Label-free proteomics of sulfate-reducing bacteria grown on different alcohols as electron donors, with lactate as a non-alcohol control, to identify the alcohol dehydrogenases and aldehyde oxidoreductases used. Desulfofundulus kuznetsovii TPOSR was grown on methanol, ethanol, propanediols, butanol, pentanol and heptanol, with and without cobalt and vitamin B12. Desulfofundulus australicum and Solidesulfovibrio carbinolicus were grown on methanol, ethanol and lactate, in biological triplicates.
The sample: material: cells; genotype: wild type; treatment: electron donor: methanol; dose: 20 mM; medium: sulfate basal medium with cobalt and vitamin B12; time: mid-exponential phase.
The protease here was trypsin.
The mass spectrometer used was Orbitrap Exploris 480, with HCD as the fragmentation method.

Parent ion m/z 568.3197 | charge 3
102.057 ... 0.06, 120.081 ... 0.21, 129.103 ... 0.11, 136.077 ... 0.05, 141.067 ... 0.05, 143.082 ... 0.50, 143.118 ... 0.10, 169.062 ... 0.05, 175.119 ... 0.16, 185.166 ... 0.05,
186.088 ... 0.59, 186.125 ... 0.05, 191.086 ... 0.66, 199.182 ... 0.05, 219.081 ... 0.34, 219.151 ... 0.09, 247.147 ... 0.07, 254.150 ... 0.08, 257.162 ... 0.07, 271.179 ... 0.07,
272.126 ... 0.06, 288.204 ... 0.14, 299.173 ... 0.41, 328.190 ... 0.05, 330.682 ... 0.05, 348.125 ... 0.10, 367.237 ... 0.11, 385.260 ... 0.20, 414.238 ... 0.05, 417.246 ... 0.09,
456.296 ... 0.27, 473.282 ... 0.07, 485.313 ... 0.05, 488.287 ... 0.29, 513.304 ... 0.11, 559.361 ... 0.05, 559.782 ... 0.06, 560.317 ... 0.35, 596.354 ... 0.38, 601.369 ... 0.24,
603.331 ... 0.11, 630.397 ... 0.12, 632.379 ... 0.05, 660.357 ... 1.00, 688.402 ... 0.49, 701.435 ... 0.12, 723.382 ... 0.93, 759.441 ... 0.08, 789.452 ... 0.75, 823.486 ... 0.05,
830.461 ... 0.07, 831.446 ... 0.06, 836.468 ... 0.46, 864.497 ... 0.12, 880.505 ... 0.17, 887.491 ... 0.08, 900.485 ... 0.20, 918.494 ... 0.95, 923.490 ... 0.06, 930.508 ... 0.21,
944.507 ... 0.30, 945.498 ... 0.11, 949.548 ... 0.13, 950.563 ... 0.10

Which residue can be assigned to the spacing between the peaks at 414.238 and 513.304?
Measured gap 99.066 versus residue mass 99.068: a match to valine (V).

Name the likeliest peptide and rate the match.
GKDIVFVGGGIGM[Oxidation]APLR - 0.99

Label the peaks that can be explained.
immonium F: 120.081
y1: 175.119
b2: 186.125
y2-NH3: 271.179
y2: 288.204
internal DIV: 328.190
y6^2+: 330.682
y3: 385.260
b4: 414.238
y4: 456.296
a5: 485.313
b5: 513.304
y6-CH4SO: 596.354
y5: 603.331
y6: 660.357
b7: 759.441
y9-CH4SO: 823.486
y8: 830.461
y10-CH4SO: 880.505
y9: 887.491
b10: 930.508
y10: 944.507
Likely also present: SMETSLAELR (2+), giving b2 219.081, b3 348.125, y3 417.246, y4 488.287, y5 601.369, y6 688.402, y7 789.452, y8 918.494